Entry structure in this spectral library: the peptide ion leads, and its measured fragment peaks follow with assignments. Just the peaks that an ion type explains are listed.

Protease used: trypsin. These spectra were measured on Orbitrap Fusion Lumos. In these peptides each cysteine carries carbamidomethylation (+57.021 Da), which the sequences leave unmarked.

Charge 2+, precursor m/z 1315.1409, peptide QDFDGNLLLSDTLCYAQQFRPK
[226.081:3] "b2-H2O"
[244.092:5] "b2"
[263.102:4] "int. DF"
[285.155:5] "int. GNL"
[287.098:7] "int. DGN"
[374.134:5] "b3-NH3"
[391.161:3] "b3"
[400.182:4] "int. DGNL"
[400.266:6] "y3"
[434.166:3] "int. FDGN"
[488.177:6] "b4-H2O"
[489.163:7] "b4-NH3"
[546.183:4] "b5-NH3"
[547.333:6] "y4"
[659.243:6] "b6-H2O"
[660.227:18] "b6-NH3"
[675.390:9] "y5"
[677.251:5] "b6"
[772.324:7] "b7-H2O"
[773.310:44] "b7-NH3"
[786.425:4] "y6-NH3"
[790.337:5] "b7"
[803.451:12] "y6"
[874.487:15] "y7"
[885.410:4] "b8-H2O"
[886.398:8] "b8-NH3"
[903.419:4] "b8"
[1037.544:16] "y8"
[1180.552:8] "y9-NH3"
[1197.584:32] "y9"
[1310.665:17] "y10"
[1394.689:4] "y11-NH3"
[1411.711:45] "y11"
[1509.727:3] "y12-NH3"
[1526.747:17] "y12"
[1595.759:3] "y13-H2O"
[1613.774:100] "y13"
[1708.845:3] "y14-H2O"
[1709.833:7] "y14-NH3"
[1726.858:87] "y14"
[1822.919:8] "y15-NH3"
[1839.942:50] "y15"
[1953.026:14] "y16"
P(correct): 99%

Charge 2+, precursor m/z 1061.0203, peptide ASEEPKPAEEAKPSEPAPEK
[169.097:7] "int. PA"
[199.108:7] "int. EP-CO"
[226.155:100] "int. PK"
[227.103:19] "int. EP"
[258.145:4] "y2-H2O"
[259.093:8] "int. EE"
[270.109:19] "b3-H2O"
[276.154:4] "y2"
[288.120:5] "b3"
[296.124:7] "int. PSE-H2O"
[298.140:10] "int. PAE"
[314.134:8] "int. PSE"
[346.124:5] "int. SEE"
[355.197:12] "y3-H2O"
[373.209:86] "y3"
[395.194:4] "int. EPAP"
[417.160:5] "b4"
[427.183:16] "int. PAEE"
[444.247:8] "y4"
[482.226:9] "int. PSEPA"
[498.222:24] "int. PAEEA"
[523.288:6] "y5-H2O"
[541.298:59] "y5"
[626.315:25] "int. PAEEAK"
[652.331:18] "y6-H2O"
[739.366:4] "b7"
[757.375:4] "y7"
[810.403:6] "b8"
[836.414:10] "y8-H2O"
[854.426:88] "y8"
[921.426:6] "b9-H2O"
[939.444:32] "b9"
[982.521:16] "y9"
[1053.552:15] "y10"
[1068.492:5] "b10"
[1139.511:5] "b11"
[1164.595:12] "y11-H2O"
[1182.583:6] "y11"
[1267.615:18] "b12"
[1293.644:4] "y12-H2O"
[1311.662:4] "y12"
[1382.688:9] "y13"
[1461.724:13] "y14-H2O"
[1479.745:95] "y14"
[1580.745:13] "b15"
[1704.886:14] "y16"
[1748.825:4] "b17"
P(correct): 99%